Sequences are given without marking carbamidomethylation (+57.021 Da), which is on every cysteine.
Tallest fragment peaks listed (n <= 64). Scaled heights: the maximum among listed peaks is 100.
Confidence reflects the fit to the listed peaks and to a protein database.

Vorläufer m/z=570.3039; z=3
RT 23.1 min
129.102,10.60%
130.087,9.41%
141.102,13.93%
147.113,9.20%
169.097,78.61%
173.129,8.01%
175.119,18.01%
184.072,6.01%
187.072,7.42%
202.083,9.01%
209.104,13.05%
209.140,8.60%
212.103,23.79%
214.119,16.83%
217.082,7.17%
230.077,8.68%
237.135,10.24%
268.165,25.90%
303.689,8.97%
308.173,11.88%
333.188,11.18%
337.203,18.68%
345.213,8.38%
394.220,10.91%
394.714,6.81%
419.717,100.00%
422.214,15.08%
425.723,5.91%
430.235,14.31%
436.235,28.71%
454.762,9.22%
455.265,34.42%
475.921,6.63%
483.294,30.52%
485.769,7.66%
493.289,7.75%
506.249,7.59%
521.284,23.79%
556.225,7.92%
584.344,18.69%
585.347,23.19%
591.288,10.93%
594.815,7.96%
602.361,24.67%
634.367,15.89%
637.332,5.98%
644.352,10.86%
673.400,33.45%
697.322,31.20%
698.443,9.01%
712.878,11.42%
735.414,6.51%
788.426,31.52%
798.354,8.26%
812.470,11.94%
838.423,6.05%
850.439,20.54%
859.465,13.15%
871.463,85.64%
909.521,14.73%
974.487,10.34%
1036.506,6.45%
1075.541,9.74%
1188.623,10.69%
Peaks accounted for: 129.10 [y1-H2O]; 130.09 [y1-NH3]; 147.11 [y1]; 214.12 [b3]; 308.17 [internal-VAH]; 337.20 [y6++]; 345.21 [y3]; 394.22 [a5]; 394.71 [y7++]; 422.21 [b5]; 425.72 [b9++]; 430.24 [y8++]; 493.29 [a6]; 521.28 [b6]; 584.34 [y5-H2O]; 594.82 [y11++]; 602.36 [y5]; 634.37 [b7]; 644.35 [y12++]; 673.40 [y6]; 712.88 [y13++]; 735.41 [b8]; 788.43 [y7]; 850.44 [b9]; 859.47 [y8]; 974.49 [y9]; 1036.51 [b11]; 1075.54 [y10]; 1188.62 [y11]
Top candidate: GGVAHVLTDADATRPTK
Conf.: 0.99
Also possible: none found
Modifications: none
Molecular formula: C72H121N23O25
Calculated mass: 1707.8904 Da
Error: -0.3 ppm
Explained intensity: 37%
Cleavages seen: 12 of 16
Taxon: Frankia alni
Neutral mass: 1707.890 Da

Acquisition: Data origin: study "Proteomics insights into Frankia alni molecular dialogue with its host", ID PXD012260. Origin (species): Frankia alni ACN14a. Cleavage enzyme: trypsin. The peptides were measured on Q Exactive.